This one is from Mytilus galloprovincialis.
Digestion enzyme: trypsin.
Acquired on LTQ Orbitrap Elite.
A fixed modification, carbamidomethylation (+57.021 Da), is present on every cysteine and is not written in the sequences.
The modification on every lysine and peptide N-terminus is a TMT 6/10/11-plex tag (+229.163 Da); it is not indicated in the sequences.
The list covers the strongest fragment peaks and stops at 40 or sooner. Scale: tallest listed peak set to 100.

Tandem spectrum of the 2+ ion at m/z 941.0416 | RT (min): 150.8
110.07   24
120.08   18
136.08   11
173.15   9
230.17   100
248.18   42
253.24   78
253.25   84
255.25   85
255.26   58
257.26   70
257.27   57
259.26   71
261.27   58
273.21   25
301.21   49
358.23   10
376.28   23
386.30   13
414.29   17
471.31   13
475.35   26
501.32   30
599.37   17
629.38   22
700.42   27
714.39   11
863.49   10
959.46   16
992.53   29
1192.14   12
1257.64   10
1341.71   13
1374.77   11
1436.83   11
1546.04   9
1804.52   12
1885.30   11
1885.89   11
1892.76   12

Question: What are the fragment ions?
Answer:
Imm-Y	136.08
cleaved tag	230.17
a1	273.21
b1	301.21
y1	376.28
a2	386.30
b2	414.29
y2	475.35
b3	501.32
b4	629.38
b5	700.42
b6	863.49
b7	992.53

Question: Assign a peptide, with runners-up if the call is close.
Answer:
- AISQAYEVLSDVK (99%)

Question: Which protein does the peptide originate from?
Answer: DnaJ homolog subfamily A member 1 (MGAL_10B072769, A0A8B6BTV6), residues 47 to 59.

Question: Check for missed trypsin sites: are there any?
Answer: It has none.